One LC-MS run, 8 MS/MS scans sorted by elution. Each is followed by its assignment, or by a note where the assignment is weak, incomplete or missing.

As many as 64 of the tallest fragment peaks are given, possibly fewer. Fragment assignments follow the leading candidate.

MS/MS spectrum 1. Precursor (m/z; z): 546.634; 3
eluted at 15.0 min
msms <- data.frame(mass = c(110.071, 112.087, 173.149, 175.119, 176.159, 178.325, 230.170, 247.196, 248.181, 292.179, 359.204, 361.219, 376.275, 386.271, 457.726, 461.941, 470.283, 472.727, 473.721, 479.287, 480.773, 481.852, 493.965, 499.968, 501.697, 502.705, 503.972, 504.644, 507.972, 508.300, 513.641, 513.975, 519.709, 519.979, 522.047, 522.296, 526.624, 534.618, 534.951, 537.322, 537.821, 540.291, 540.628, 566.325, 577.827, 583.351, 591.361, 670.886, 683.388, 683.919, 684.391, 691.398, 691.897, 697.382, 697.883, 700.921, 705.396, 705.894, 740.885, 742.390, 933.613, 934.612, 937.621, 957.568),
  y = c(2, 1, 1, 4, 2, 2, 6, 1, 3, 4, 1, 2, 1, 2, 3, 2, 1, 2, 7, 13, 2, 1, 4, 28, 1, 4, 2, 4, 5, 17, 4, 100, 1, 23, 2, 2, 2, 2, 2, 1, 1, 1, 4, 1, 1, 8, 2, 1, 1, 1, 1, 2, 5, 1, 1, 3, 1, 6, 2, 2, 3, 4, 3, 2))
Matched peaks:
imm(R-NH3) 112.09
y1 175.12
intact tag 230.17
b3-H3PO4++ 292.18
y3 359.20
b1 386.27
y7-H2O++ 470.28
y7++ 479.29
p-H3PO4+++ 513.98
p-H2O+++ 540.63
y9-H3PO4++ 577.83
b3-H3PO4 583.35
b7-H3PO4++ 591.36
y7 957.57
Top hit: [+229.1629]-RQS[+79.9663]PGK[+229.1629]SPSR - 90%

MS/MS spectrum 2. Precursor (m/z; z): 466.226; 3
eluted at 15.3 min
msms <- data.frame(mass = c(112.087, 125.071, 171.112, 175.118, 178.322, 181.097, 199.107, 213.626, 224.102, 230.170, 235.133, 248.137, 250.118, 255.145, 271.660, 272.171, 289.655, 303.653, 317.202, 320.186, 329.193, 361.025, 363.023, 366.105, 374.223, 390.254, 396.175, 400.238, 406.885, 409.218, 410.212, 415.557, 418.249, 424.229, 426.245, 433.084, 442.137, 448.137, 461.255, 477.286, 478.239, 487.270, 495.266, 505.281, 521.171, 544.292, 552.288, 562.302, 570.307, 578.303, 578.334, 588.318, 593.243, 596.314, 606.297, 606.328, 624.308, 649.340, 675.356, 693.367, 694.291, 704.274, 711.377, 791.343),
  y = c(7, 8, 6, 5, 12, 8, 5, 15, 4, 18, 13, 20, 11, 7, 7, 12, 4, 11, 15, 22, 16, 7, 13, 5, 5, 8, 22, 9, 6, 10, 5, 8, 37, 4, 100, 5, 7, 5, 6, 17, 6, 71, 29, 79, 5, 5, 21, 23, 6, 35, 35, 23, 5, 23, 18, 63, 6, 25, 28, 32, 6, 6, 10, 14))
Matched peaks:
imm(R-NH3) 112.09
internal TP-CO 171.11
y1 175.12
internal TP-H2O 181.10
internal TP 199.11
y4++ 213.63
intact tag 230.17
y5-H3PO4++ 248.14
y2-NH3 255.15
y2 272.17
b1 317.20
y3 329.19
internal PTS[+79.9663] 366.11
a2 390.25
y7++ 396.18
b2-H2O 400.24
y4-NH3 409.22
b2 418.25
y4 426.25
a3 477.29
b3-H2O 487.27
y5-H3PO4 495.27
b3 505.28
a4 578.33
b4-H2O 588.32
y5 593.24
y6-H3PO4 596.31
b4 606.33
y7-H3PO4 693.37
y6 694.29
y7 791.34
Top hit: [+229.1629]-STSTPTS[+79.9663]PGPR - 99%

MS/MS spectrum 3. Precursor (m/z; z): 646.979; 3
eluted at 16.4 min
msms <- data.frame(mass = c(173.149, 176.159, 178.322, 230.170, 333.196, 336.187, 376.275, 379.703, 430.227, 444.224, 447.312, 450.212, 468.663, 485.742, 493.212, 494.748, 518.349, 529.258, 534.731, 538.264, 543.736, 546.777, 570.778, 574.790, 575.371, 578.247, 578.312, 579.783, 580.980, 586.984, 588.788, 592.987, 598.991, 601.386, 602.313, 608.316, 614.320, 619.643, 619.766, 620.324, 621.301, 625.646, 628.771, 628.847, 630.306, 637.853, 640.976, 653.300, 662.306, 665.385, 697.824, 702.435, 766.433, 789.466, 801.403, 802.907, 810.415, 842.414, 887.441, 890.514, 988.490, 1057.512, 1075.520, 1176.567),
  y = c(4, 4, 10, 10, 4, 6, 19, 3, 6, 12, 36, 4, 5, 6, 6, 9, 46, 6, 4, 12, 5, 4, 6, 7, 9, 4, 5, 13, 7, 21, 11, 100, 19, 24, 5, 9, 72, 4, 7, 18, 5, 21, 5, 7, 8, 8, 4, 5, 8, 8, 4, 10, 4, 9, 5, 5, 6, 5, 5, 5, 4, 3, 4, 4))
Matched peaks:
intact tag 230.17
y4++ 333.20
b4-H3PO4++ 336.19
y1 376.28
b5-H3PO4++ 379.70
b6-H3PO4++ 444.22
y2 447.31
b6++ 493.21
b7-H3PO4++ 494.75
y3 518.35
b7-H2O++ 534.73
b8-H3PO4++ 538.26
b7++ 543.74
b8-H2O++ 578.25
b9-H3PO4++ 588.79
y4-CH4SO 601.39
p-H3PO4+++ 614.32
p-CH4SO+++ 625.65
b9-H2O++ 628.77
p-H2O+++ 640.98
b10-H3PO4++ 662.31
y4 665.39
b11-H3PO4++ 697.82
y5-CH4SO 702.44
y5 766.43
y6-CH4SO 789.47
b6-H3PO4 887.44
y7-CH4SO 890.51
b7-H3PO4 988.49
b8-H3PO4 1075.52
b9-H3PO4 1176.57
Top hit: [+229.1629]-SRS[+79.9663]ESETSTM[+15.9949]AAK[+229.1629] - 45%; [+229.1629]-S[+79.9663]RSESETSTM[+15.9949]AAK[+229.1629] - 40%; [+229.1629]-SRSES[+79.9663]ETSTM[+15.9949]AAK[+229.1629] - 10%
The peaks do not settle the modification site.

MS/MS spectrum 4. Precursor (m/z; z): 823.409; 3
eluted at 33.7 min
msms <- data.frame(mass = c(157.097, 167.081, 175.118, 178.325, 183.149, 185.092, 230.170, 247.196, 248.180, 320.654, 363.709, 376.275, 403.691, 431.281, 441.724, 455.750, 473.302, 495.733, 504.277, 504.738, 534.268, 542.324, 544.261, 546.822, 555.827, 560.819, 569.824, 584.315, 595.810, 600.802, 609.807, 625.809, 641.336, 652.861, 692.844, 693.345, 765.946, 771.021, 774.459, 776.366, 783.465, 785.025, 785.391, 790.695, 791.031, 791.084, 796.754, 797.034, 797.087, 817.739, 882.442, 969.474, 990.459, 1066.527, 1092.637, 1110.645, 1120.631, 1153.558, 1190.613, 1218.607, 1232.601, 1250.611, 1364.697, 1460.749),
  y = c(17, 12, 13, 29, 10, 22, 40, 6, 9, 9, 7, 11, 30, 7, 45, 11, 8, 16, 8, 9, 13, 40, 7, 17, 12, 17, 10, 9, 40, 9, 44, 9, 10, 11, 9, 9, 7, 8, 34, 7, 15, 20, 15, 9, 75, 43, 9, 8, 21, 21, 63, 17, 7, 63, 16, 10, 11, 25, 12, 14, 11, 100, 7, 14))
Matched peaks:
internal PS-CO 157.10
internal PS-H2O 167.08
y1 175.12
internal PS 185.09
intact tag 230.17
b3++ 320.65
b5-H3PO4++ 363.71
b5-H2O++ 403.69
y10++ 441.72
b7-H3PO4++ 455.75
b2 473.30
b7-H2O++ 495.73
b8-H3PO4++ 504.28
b7++ 504.74
b3-H3PO4 542.32
b8-H2O++ 544.26
b9-H3PO4++ 560.82
y6 584.32
b9-H2O++ 600.80
b9++ 609.81
y14++ 625.81
y7 641.34
b11-H3PO4++ 652.86
b11-H2O++ 692.84
b11-H2O++ isotope 693.35
y9 785.39
p-NH3+++ 817.74
y10 882.44
y11 969.47
b7-H2O 990.46
y12 1066.53
b9-H3PO4 1120.63
y13 1153.56
a9 1190.61
b9 1218.61
y14-H2O 1232.60
y14 1250.61
y16 1460.75
Top hit: [+229.1629]-SRS[+79.9663]PSPSPLPSPSPGSGPSAGPR - 85%; [+229.1629]-SRSPS[+79.9663]PSPLPSPSPGSGPSAGPR - 10%
The peaks do not settle the modification site.

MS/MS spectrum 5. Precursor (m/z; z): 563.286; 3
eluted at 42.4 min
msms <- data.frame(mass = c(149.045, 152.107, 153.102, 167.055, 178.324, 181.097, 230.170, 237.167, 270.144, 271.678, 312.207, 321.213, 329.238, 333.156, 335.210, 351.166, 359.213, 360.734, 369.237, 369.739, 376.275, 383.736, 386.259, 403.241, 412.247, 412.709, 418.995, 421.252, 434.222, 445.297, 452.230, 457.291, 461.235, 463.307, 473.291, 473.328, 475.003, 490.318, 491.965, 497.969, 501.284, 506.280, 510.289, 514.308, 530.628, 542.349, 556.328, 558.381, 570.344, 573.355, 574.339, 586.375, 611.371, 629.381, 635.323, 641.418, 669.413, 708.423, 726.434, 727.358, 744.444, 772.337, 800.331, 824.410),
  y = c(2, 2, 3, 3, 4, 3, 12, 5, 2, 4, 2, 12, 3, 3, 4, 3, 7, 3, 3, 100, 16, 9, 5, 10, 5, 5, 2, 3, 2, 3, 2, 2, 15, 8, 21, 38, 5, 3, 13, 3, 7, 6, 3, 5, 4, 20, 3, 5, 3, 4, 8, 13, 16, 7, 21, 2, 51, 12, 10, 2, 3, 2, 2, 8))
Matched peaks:
intact tag 230.17
y2++ 237.17
y3-H3PO4++ 271.68
b1 329.24
y1 376.28
b2 386.26
y6-H3PO4++ 412.25
y5++ 412.71
a3 445.30
y6-H2O++ 452.23
y6++ 461.24
b3 473.29
y2 473.33
p-H3PO4+++ 530.63
y3-H3PO4 542.35
a4 558.38
b4 586.38
y4-H3PO4 629.38
b5-H3PO4 669.41
y5-H3PO4 726.43
y4 727.36
y5 824.41
Top hit: [+229.1629]-VGSLT[+79.9663]PPSS[+79.9663]PK[+229.1629] - 98%

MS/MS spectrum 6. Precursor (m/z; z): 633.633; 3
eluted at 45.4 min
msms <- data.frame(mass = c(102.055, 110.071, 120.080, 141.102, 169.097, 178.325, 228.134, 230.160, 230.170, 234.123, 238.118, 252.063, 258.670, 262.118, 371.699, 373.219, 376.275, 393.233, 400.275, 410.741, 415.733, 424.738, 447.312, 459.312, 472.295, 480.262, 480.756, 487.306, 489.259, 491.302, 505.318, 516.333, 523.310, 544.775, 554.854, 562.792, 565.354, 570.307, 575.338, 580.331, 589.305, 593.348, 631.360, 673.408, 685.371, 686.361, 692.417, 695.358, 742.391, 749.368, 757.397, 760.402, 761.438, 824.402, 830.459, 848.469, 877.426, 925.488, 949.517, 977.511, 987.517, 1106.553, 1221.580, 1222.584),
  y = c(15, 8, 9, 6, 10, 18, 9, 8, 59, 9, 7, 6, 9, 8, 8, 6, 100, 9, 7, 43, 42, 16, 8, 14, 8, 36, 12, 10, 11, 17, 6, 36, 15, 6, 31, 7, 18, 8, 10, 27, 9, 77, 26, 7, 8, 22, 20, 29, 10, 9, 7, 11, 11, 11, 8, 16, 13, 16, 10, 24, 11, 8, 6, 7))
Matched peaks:
imm(E) 102.06
intact tag 230.17
y1 376.28
b1 393.23
y2-CH4SO 459.31
b2 480.26
y3-CH4SO 516.33
y2 523.31
a3 565.35
b3-H2O 575.34
y3 580.33
b3 593.35
y4-CH4SO 631.36
b4 692.42
y4 695.36
y5-CH4SO 760.40
b5-H3PO4 761.44
y5 824.40
b6-H3PO4 848.47
b7-H3PO4 977.51
b8-H3PO4 1106.55
b9-H3PO4 1221.58
b9-H3PO4 isotope 1222.58
Top hit: [+229.1629]-YSIVS[+79.9663]SEEDGM[+15.9949]K[+229.1629] - 70%; [+229.1629]-YSIVSS[+79.9663]EEDGM[+15.9949]K[+229.1629] - 30%
The peaks do not settle the modification site.

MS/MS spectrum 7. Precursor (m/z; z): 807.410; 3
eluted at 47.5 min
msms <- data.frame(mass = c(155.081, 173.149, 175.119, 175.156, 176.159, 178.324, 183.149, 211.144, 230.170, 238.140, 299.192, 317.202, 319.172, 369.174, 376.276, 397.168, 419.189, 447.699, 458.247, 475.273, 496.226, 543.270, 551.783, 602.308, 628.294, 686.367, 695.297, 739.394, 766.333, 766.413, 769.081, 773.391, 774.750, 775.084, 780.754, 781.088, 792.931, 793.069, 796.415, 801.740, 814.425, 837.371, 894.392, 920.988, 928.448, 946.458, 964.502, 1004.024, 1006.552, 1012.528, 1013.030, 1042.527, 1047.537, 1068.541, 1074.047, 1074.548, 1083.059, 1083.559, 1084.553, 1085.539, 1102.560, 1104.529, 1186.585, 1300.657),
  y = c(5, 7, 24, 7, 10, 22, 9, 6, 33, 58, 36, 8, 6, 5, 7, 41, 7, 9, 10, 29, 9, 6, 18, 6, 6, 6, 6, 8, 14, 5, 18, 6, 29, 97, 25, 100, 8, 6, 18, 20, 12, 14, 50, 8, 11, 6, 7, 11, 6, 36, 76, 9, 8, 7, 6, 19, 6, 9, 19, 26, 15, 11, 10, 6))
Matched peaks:
internal GP 155.08
y1 175.12
internal PL-CO 183.15
internal PL 211.14
intact tag 230.17
y4++ 238.14
a1 369.17
b1 397.17
y4-NH3 458.25
y4 475.27
y10-NH3++ 543.27
y10++ 551.78
y11++ 602.31
internal PSQSLD 628.29
b5 695.30
b7-H3PO4 739.39
b6 766.33
y7-NH3 773.39
p-H3PO4+++ 774.75
b8-H3PO4 796.42
p-NH3+++ 801.74
b7 837.37
b8 894.39
y21-NH3++ 1004.02
b10-H3PO4 1006.55
y21++ 1012.53
y21++ isotope 1013.03
y10-H2O 1084.55
y10-NH3 1085.54
y10 1102.56
b10 1104.53
y11-NH3 1186.59
b12-H2O 1300.66
Top hit: [+229.1629]-S[+79.9663]PSGGAAGPLLTPSQSLDGSRR - 90%

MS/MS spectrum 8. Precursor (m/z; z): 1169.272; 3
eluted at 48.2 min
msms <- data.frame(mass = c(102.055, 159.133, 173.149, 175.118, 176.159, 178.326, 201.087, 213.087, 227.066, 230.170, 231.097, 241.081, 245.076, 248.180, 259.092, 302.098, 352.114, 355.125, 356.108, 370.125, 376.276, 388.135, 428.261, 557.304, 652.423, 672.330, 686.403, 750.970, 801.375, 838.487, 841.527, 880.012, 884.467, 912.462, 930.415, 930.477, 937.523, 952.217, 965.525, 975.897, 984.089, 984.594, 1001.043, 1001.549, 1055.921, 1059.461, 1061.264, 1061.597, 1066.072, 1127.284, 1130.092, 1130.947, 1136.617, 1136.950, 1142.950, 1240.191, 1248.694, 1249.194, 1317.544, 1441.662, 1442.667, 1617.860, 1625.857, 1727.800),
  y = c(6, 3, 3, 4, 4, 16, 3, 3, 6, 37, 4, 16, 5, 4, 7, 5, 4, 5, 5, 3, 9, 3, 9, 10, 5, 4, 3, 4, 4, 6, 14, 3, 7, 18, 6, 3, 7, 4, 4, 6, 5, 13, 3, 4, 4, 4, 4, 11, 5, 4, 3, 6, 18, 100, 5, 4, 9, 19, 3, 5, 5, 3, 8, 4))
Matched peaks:
imm(E) 102.06
b2-H3PO4 227.07
intact tag 230.17
b3-H3PO4 355.13
y1 376.28
y3 652.42
y5 838.49
y8++ 841.53
b6-H3PO4 912.46
y11++ 984.09
y20+++ 1061.26
y20+++ isotope 1061.60
p-H3PO4+++ 1136.62
y16-NH3++ 1240.19
y16++ 1248.69
y16++ isotope 1249.19
b11-H3PO4 1441.66
b11-H3PO4 isotope 1442.67
Top hit: [+42.0106]-S[+79.9663]DQEAK[+229.1629]PSTEDLGDK[+229.1629]K[+229.1629]EGEYIK[+229.1629] - 50%; [+42.0106]-SDQEAK[+229.1629]PS[+79.9663]TEDLGDK[+229.1629]K[+229.1629]EGEYIK[+229.1629] - 30%; [+42.0106]-SDQEAK[+229.1629]PST[+79.9663]EDLGDK[+229.1629]K[+229.1629]EGEYIK[+229.1629] - 10%
The peaks do not settle the modification site.

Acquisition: The biological source of the sample is Mus musculus. Recorded for this sample: strain: C57BL/6J; material: quadriceps muscle; extract: TiO2 phosphopeptide enrichment (acetyl-lysine flow-through); sex: female; mixed groups: young, aged, aged + Corylin, pooled reference. The peptides result from digestion with trypsin. Instrument | Orbitrap Fusion Lumos.